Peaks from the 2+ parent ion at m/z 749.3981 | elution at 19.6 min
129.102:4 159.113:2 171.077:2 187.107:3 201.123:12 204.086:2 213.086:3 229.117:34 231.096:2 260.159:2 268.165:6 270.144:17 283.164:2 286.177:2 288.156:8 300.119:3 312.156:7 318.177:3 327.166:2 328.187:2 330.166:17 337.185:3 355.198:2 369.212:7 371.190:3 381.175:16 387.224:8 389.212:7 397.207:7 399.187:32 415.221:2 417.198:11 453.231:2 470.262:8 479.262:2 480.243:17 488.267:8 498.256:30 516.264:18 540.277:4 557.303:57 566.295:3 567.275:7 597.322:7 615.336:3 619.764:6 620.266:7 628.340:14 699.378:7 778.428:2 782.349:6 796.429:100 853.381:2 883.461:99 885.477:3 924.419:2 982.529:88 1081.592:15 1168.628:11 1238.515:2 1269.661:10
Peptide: VETSVVSPAAPAAGNK (very strong)
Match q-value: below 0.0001 | Source protein: Large ribosomal subunit protein eL6 (NEZAVI_LOCUS12975, A0A9P0HM39) | Precursor neutral mass: 1496.782 Da
Fragment ions: 318.177 (y3), 389.212 (y4), 557.303 (y6), 628.340 (y7), 699.378 (y8), 796.429 (y9), 883.461 (y10), 982.529 (y11), 1081.592 (y12), 1168.628 (y13), 229.117 (b2), 330.166 (b3), 417.198 (b4), 516.264 (b5), 615.336 (b6), 129.102 (y1-H2O), 540.277 (y6-NH3), 312.156 (b3-H2O), 399.187 (b4-H2O), 498.256 (b5-H2O), 597.322 (b6-H2O), 201.123 (a2), 488.267 (a5), 159.113 (SV-CO internal), 187.107 (SV internal), 213.086 (ET-H2O internal), 231.096 (ET internal), 268.165 (SVV-H2O internal), 270.144 (TSV-H2O internal), 286.177 (SVV internal), 288.156 (TSV internal), 327.166 (SPAA internal), 337.185 (PAAP internal), 355.198 (VSPA internal), 387.224 (TSVV internal), 479.262 (PAAPAA internal)

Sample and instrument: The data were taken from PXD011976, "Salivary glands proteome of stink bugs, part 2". The sample comes from Nezara viridula. Proteolytic enzyme: trypsin. These spectra were measured on Q Exactive Plus.